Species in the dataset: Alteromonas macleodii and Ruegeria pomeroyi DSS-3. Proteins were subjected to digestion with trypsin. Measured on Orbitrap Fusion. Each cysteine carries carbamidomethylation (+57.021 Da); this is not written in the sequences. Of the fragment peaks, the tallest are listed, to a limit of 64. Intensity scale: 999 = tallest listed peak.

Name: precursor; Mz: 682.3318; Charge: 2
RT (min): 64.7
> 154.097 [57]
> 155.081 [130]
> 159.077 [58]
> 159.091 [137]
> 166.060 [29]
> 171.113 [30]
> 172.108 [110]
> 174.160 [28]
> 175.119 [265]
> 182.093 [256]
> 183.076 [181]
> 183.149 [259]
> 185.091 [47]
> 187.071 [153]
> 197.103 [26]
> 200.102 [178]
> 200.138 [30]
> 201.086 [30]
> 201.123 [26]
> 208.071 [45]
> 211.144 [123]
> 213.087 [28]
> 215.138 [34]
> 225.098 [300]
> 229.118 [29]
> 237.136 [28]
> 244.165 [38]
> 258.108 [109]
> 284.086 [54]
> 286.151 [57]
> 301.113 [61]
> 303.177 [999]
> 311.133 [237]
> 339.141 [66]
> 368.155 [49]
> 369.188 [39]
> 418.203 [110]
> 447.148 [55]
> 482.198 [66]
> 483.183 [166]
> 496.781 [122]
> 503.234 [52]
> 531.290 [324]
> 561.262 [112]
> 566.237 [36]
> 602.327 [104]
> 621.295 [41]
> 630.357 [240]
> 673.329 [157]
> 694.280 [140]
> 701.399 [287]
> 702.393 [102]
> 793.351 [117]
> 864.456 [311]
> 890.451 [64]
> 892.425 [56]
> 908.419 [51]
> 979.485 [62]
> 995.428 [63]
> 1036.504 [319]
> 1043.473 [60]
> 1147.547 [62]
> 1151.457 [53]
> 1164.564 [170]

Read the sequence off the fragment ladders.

Neutral precursor mass: 1362.649 Da, from m/z 682.3318 at charge 2+.

y-ion series, C-terminus onward, starting at 19.018 (water plus a proton):
y1 175.119: +156.101 = R
y2 303.177: +128.058 = Q
y3 418.203: +115.026 = D
y4 531.290: +113.087 = L/I
y5 630.357: +99.067 = V
y6 701.399: +71.042 = A
y7 864.456: +163.057 = Y
y8 979.485: +115.029 = D
y9 1036.504: +57.019 = G
y10 1164.564: +128.060 = Q
From the final y ion to the full peptide (MH+): 199.09 = maybe A + Q; order not shown

Reading, N- to C-terminus: {199.09}QGDYAVLDQR (unresolved stretches are given as masses). Mass does not tell L from I, so L stands for either.

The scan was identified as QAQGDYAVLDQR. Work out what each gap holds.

QA accounts for the 199.09 gap (calc. 199.096).
Whole peptide: calculated 1362.653 Da, measured 1362.649.

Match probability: 99%
Peak annotations: 175.119 (y1), 303.177 (y2), 418.203 (y3), 531.290 (y4), 630.357 (y5), 701.399 (y6), 864.456 (y7), 979.485 (y8), 1036.504 (y9), 1164.564 (y10), 200.102 (b2), 286.151 (y2-NH3), 1147.547 (y10-NH3), 182.093 (b2-H2O), 183.076 (b2-NH3), 311.133 (b3-NH3), 368.155 (b4-NH3), 482.198 (b5-H2O), 483.183 (b5-NH3), 1043.473 (b10-H2O), 172.108 (a2), 673.329 (parent-H2O^2), 171.113 (internal-AV), 201.123 (internal-LD-CO), 229.118 (internal-LD), 301.113 (internal-QGD)